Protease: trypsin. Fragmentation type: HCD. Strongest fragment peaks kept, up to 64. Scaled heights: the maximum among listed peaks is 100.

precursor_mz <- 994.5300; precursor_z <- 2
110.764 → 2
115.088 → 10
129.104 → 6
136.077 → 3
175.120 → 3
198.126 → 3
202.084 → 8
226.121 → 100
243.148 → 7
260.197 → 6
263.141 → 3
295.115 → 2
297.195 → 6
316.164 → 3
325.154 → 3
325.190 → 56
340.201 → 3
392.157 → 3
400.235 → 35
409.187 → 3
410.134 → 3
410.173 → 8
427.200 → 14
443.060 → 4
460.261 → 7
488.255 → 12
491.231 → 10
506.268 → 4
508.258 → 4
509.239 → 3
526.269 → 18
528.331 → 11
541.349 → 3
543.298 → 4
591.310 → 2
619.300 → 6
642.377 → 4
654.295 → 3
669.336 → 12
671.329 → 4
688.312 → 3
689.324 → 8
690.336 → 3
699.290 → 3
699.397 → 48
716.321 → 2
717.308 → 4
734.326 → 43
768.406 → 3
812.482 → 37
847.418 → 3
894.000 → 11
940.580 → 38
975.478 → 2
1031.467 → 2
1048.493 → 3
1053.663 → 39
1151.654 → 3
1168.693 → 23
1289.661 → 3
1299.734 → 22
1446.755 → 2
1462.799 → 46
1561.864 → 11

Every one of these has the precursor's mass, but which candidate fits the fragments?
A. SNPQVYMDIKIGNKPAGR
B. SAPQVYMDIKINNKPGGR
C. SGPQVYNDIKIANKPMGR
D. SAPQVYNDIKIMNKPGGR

A, namely SNPQVYMDIKIGNKPAGR. Match counts for b and y ions: 19 for A, 1 for B, 1 for C and 1 for D.

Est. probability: 0.99
Fragment ions:
m/z 136.077: Imm-Y
m/z 175.120: y1
m/z 198.126: internal-PQ-CO
m/z 202.084: b2
m/z 226.121: internal-PQ
m/z 243.148: internal-NK
m/z 263.141: internal-VY
m/z 295.115: internal-YM
m/z 297.195: internal-KPA
m/z 325.190: internal-PQV
m/z 340.201: internal-NKP
m/z 400.235: y4
m/z 409.187: b4-H2O
m/z 410.173: b4-NH3
m/z 427.200: b4
m/z 488.255: internal-PQVY
m/z 508.258: b5-H2O
m/z 509.239: b5-NH3
m/z 526.269: b5
m/z 528.331: y5
m/z 619.300: internal-PQVYM
m/z 642.377: y6
m/z 671.329: b6-H2O
m/z 689.324: b6
m/z 699.397: y7
m/z 734.326: internal-PQVYMD
m/z 812.482: y8
m/z 894.000: y16++
m/z 940.580: y9
m/z 1031.467: b9-NH3
m/z 1048.493: b9
m/z 1053.663: y10
m/z 1151.654: y11-NH3
m/z 1168.693: y11
m/z 1289.661: b11
m/z 1299.734: y12
m/z 1462.799: y13
m/z 1561.864: y14